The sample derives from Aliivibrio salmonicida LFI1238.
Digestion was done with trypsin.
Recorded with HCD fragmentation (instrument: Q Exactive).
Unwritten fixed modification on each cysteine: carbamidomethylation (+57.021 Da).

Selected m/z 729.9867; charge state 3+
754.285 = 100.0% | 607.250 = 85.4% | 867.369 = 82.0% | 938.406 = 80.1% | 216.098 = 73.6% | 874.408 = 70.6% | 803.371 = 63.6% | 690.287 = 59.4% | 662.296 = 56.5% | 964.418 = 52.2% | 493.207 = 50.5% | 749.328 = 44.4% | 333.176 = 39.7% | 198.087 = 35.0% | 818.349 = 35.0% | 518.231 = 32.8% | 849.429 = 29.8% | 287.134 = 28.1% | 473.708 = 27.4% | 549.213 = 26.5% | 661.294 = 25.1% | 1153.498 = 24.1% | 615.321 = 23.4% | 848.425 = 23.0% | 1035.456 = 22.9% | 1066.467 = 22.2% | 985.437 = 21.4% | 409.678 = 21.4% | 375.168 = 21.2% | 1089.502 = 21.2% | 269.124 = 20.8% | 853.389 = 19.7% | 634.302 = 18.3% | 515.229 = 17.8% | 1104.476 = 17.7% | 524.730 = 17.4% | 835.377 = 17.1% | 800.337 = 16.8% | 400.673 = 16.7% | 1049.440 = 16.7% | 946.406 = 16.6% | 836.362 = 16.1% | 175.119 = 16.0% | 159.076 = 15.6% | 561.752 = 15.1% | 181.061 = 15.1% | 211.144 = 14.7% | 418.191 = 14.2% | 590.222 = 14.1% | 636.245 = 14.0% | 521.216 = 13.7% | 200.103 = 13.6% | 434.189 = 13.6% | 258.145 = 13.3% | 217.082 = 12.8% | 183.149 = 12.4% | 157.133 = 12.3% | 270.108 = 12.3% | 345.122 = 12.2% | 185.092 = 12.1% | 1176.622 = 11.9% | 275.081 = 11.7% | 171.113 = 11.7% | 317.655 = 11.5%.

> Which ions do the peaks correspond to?
333.176 -> y3 +GEK, 493.207 -> y4 +C, 607.250 -> y5 +N, 754.285 -> y6 +M(ox), 867.369 -> y7 +L, 434.189 -> y7++, 938.406 -> y8 +A, 1066.467 -> y9 +Q, 1153.498 -> y10 +S, 211.144 -> b2 +LP, 515.229 -> b5 +SCG, 662.296 -> b6 +F, 749.328 -> b7 +S, 836.362 -> b8 +S, 964.418 -> b9 +Q, 1035.456 -> b10 +A, 258.145 -> y2-H2O, 590.222 -> y5-NH3, 690.287 -> y6-CH4SO, 803.371 -> y7-CH4SO, 874.408 -> y8-CH4SO, 1049.440 -> y9-NH3, 524.730 -> y9-H2O++, 1089.502 -> y10-CH4SO, 818.349 -> b8-H2O, 946.406 -> b9-H2O, 1104.476 -> b11-H2O, 183.149 -> a2, 634.302 -> a6, 159.076 -> internal AS, 185.092 -> internal PS, 198.087 -> internal SQ-H2O, 200.103 -> internal QA, 216.098 -> internal SQ, 269.124 -> internal SQA-H2O, 275.081 -> internal NC, 287.134 -> internal SQA, 345.122 -> internal PSC, 375.168 -> internal LM(ox)N, 549.213 -> internal PSCGF, 636.245 -> internal PSCGFS

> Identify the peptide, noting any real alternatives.
LPSCGFSSQASQALM(ox)NCGEK
Reliability: very likely, 90%
Not ruled out: PLSCGFSSQASQALM(ox)NCGEK (long shot, 5%)

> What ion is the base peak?
m/z 754.285 = y6; the last 6 residues (MNCGEK), charge 1+.

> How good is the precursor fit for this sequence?
Taking 729.9871 as the calculated m/z, the error equals -0.5 ppm.